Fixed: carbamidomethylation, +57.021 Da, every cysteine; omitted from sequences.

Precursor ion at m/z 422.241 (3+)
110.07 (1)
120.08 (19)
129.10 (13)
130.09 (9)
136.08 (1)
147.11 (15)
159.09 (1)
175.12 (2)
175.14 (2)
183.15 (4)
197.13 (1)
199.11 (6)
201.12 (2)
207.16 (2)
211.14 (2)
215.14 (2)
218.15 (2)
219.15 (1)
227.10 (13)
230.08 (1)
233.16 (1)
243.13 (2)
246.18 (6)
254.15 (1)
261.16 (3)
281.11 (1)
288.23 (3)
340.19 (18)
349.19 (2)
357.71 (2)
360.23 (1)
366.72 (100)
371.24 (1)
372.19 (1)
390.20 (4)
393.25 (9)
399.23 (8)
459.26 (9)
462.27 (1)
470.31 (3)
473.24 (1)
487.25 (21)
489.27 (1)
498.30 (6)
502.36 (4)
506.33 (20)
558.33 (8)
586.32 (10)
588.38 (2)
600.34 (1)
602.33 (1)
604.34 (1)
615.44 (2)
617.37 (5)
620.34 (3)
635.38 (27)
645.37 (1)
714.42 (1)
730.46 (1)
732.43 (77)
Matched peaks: 120.08: imm F, 129.10: y1-H2O, 130.09: y1-NH3, 147.11: y1, 201.12: y2-NH3, 218.15: y2, 349.19: y3, 371.24: a3, 399.23: b3, 462.27: y4, 470.31: a4, 498.30: b4, 602.33: y6-H2O, 620.34: y6, 645.37: b5
Candidates:
- RLEVFGTLMAK | 0.90
PTMs: none
Matched intensity: 18%
Bonds covered: 7 of 10
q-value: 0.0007

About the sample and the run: Proteolytic enzyme: trypsin. The fragmentation method was HCD, and the measurements were made on Orbitrap Exploris 480.